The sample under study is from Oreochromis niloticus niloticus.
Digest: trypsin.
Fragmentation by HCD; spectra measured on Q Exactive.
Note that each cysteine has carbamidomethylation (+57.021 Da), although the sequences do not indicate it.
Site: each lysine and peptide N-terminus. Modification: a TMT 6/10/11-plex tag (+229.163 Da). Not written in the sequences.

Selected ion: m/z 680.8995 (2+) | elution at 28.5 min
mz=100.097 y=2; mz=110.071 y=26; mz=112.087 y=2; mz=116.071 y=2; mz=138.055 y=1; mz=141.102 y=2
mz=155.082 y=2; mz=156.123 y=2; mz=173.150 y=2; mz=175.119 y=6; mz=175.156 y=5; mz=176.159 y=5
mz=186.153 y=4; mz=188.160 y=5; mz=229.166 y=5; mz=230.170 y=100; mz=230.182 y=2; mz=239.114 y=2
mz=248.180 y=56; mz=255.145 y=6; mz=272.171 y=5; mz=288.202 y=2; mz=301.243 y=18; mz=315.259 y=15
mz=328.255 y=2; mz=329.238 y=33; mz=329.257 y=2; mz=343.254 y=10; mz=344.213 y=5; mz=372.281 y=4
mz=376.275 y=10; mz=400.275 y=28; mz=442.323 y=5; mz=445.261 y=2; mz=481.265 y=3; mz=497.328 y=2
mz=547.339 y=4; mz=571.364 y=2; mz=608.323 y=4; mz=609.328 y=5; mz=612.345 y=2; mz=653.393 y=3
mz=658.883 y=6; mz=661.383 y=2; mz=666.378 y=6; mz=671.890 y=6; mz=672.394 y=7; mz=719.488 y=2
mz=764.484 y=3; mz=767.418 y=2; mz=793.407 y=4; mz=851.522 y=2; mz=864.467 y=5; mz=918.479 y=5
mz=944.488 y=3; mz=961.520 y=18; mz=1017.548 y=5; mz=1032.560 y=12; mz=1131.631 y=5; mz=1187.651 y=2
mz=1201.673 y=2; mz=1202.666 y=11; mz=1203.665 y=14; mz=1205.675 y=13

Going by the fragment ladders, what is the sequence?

The precursor at m/z 680.8995 with charge 2+ has a neutral mass of 1359.784 Da.

y fragments, read from the C-terminus, starting with one water and one proton (19.018):
y1 175.119: +156.101 = R
y2 272.171: +97.052 = P
y? 767.418: +495.247 = a stretch that the mass alone does not identify
y? 864.467: +97.049 = P
y? 961.520: +97.053 = P
y? 1032.560: +71.040 = A
How far from the last y ion to MH+? 328.23 = V with the terminal +229.16

b ladder, read from the N-terminal end, beginning with a proton (1.007):
b1 329.238: +328.231 = V with the terminal +229.16
b2 400.275: +71.037 = A
b3 497.328: +97.053 = P
b? 764.484: +267.156 = a stretch that the mass alone does not identify
b? 851.522: +87.038 = S

Across the two ladders, b 764.484 to the complement of y 767.418: 170.10 = a gap that could be A + V, or G + L/I
Across the two ladders, b 851.522 to the complement of y 272.171: 238.11 = a gap that could be H + T

That gives VAPP[170.10]S[238.11]PR; these steps do not settle the rest.

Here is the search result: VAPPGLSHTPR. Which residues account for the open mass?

- GL: calculated 170.106, observed 170.10
- HT: calculated 238.107, observed 238.11
Calculated mass 1359.783 Da; observed 1359.784 Da.

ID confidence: near certain
Ions assigned: 175.119 is y1 | 272.171 is y2 | 767.418 is y7 | 864.467 is y8 | 961.520 is y9 | 481.265 is y9++ | 1032.560 is y10 | 329.238 is b1 | 400.275 is b2 | 497.328 is b3 | 764.484 is b6 | 851.522 is b7 | 255.145 is y2-NH3 | 944.488 is y9-NH3 | 301.243 is a1 | 372.281 is a2 | 671.890 is p-H2O++ | 110.071 is imm(H) | 112.087 is imm(R-NH3) | 230.170 is cleaved tag | 672.394 is p-H2O++ 13C